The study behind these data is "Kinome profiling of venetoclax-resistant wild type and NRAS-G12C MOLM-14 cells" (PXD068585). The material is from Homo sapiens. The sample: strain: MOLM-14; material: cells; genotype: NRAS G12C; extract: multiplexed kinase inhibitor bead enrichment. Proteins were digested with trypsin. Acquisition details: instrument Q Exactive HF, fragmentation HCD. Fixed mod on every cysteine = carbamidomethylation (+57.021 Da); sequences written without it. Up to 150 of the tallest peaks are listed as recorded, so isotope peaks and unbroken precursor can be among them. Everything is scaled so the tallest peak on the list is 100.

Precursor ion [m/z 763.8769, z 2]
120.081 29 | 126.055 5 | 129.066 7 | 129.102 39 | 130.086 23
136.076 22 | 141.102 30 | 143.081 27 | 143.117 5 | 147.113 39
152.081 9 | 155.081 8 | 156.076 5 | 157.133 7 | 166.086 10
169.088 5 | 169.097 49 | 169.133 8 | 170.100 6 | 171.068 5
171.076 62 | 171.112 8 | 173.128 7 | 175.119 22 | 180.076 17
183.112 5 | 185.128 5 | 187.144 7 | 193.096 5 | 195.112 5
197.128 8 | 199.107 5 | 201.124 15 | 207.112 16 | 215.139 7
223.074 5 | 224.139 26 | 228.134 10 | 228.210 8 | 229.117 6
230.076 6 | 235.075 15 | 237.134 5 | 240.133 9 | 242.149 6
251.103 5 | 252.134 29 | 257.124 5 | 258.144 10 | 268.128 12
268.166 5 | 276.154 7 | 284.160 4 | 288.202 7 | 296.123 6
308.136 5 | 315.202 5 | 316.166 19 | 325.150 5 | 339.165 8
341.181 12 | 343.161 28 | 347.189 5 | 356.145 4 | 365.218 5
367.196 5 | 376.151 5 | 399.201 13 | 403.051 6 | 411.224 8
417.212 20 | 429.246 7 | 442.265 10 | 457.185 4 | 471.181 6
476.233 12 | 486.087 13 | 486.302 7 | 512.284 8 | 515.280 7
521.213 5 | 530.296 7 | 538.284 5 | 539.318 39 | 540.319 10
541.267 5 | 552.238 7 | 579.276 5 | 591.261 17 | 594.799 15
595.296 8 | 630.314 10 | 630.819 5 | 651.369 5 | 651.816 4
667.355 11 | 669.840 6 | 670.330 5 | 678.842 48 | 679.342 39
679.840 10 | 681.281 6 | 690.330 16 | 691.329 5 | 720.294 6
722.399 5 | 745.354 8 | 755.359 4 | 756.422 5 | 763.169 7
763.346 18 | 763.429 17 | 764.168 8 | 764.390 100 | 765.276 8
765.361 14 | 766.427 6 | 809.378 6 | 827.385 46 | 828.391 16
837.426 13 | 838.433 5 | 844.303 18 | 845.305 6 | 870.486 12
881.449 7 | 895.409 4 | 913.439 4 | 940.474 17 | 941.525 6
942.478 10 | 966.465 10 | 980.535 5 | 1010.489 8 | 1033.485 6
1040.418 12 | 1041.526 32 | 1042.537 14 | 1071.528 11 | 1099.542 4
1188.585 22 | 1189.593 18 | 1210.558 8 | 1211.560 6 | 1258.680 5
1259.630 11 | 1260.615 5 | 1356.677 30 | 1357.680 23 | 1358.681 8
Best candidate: (ac)-QPAFTIHVDEAEK
Assignment confidence: 0.90
PTMs: acetylation on the N-terminus
Calculated monoisotopic mass: 1525.7413 Da
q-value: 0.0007
Protein: Cyclin-A2 (CCNA2, P20248)
Protein positions: 96-108
Protein's organism: Homo sapiens
Precursor neutral mass: 1525.739 Da
Fragment matches: 147.113 (y1) | 276.154 (y2) | 347.189 (y3) | 476.233 (y4) | 591.261 (y5) | 690.330 (y6) | 827.385 (y7) | 940.474 (y8) | 1041.526 (y9) | 1188.585 (y10) | 594.799 (y10(2+)) | 1259.630 (y11) | 630.314 (y11(2+)) | 1356.677 (y12) | 678.842 (y12(2+)) | 171.076 (b1) | 268.128 (b2) | 339.165 (b3) | 837.426 (b7) | 129.102 (y1-H2O) | 130.086 (y1-NH3) | 258.144 (y2-H2O) | 809.378 (y7-H2O) | 669.840 (y12-H2O(2+)) | 670.330 (y12-NH3(2+)) | 251.103 (b2-NH3) | 143.081 (a1) | 240.133 (a2) | 755.359 (prec-NH3(2+)) | 316.166 (internal PAF) | 417.212 (internal PAFT) | 530.296 (internal PAFTI) | 667.355 (internal PAFTIH) | 120.081 (F immonium) | 595.296 (y10(2+)+i) | 630.819 (y11(2+)+i) | 679.342 (y12(2+)+i) | 679.840 (y12(2+)+2i) | 691.329 (y6+i) | 828.391 (y7+i) | 838.433 (b7+i) | 1042.537 (y9+i) | 1189.593 (y10+i) | 1357.680 (y12+i) | 1358.681 (y12+2i)